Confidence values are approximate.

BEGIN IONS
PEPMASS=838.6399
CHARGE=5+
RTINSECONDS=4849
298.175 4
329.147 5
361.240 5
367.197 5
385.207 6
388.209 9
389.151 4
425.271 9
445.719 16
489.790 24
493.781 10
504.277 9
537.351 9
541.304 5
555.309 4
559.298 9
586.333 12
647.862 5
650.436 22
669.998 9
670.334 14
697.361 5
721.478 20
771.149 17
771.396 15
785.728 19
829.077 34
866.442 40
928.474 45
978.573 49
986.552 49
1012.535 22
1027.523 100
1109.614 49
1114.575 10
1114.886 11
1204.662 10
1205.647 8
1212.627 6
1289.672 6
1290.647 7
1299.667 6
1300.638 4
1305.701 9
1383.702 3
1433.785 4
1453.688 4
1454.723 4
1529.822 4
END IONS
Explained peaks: 504.277 (y4); 388.209 (y6²⁺); 445.719 (y7²⁺); 669.998 (y17³⁺); 785.728 (y20³⁺); 866.442 (y22³⁺); 928.474 (y24³⁺); 1027.523 (y27³⁺); 537.351 (b5); 650.436 (b6); 721.478 (b7); 361.240 (b7²⁺); 425.271 (b8²⁺); 978.573 (b9); 489.790 (b9²⁺); 1109.614 (b10); 555.309 (b10²⁺); 1290.647 (y22-NH3²⁺); 1383.702 (y24-NH3²⁺); 298.175 (PTV internal); 329.147 (AQE internal); 385.207 (PTVS internal); 389.151 (QEM internal); 670.334 (y17³⁺ iso1)
Proposed sequence: IRGPLLAQEMPTVSVLEYALPQRPLQGPEDDRDLSER [good, 90%]
Molecular formula: C182H298N52O59S
Error: -0.1 ppm
Matched intensity: 64%
Neutral mass: 4188.163 Da
Order not fixed by the main ion series: I1-L5, P11-V13, S14-V15, L16-E17, Y18-L20, P21-D30, R32-D33, L34-R37

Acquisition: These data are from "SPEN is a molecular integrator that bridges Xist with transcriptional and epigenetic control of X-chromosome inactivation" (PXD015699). The sample under study is from Mus musculus. Conditions of this sample: material: nuclear extract; extract: GFP-trap immunoprecipitate. Protein digestion was performed with trypsin. Spectra were recorded on Q Exactive HF-X using HCD fragmentation.